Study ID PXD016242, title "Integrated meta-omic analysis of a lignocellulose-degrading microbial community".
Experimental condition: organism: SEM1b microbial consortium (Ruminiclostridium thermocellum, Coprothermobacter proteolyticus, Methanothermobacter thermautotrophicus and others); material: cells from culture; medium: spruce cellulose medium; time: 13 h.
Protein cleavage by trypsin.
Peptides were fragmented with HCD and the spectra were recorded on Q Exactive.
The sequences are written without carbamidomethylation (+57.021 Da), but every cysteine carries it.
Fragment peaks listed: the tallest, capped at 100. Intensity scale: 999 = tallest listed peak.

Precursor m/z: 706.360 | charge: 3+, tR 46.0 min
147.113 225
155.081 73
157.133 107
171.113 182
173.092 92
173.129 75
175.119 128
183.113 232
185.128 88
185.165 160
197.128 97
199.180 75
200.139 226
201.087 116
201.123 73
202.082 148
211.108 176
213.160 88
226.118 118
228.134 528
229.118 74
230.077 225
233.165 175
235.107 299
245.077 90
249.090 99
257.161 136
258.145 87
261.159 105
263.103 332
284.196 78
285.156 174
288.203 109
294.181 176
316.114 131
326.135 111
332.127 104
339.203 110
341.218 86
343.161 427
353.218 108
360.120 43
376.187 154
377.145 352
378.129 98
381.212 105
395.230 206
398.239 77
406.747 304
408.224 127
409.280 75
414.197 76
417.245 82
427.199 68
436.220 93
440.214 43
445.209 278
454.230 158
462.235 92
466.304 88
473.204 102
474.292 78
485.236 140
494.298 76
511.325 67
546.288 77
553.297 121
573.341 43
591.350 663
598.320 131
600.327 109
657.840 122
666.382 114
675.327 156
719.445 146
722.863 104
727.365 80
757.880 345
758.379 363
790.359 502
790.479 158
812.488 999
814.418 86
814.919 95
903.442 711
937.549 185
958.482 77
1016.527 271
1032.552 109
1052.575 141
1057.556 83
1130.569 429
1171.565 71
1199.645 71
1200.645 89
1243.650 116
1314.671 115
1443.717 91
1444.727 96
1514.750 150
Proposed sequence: INDFIAEDFDFAKPVTFK [0.99]
Molecular formula: C101H145N21O29; Theoretical neutral mass: 2116.0517 Da; Matched intensity: 42%; Cleavages seen: 16 of 17; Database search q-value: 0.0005; From protein: DUF177 domain-containing protein (Cthe_1027, A3DE80); Residues: 26-43; Observed mass: 2116.058 Da
Annotation: 147.113 y(1), 200.139 a(2), 211.108 b(2)-17, 228.134 b(2), 294.181 y(2), 316.114 int AED, 326.135 b(3)-17, 343.161 b(3), 376.187 int DFI, 377.145 int NDF, 378.129 int DFD, 395.230 y(3), 462.235 int DFAK, 473.204 b(4)-17, 494.298 y(4), 573.341 y(5)-18, 591.350 y(5), 600.327 y(10)^2+, 657.840 y(11)^2+, 719.445 y(6), 757.880 y(13)^2+, 758.379 y(13)^2+ isotope, 790.479 y(7), 814.418 y(14)^2+, 814.919 y(14)^2+ isotope, 903.442 b(16)-18^2+, 937.549 y(8), 1052.575 y(9), 1199.645 y(10), 1200.645 y(10) isotope, 1314.671 y(11), 1443.717 y(12), 1444.727 y(12) isotope, 1514.750 y(13)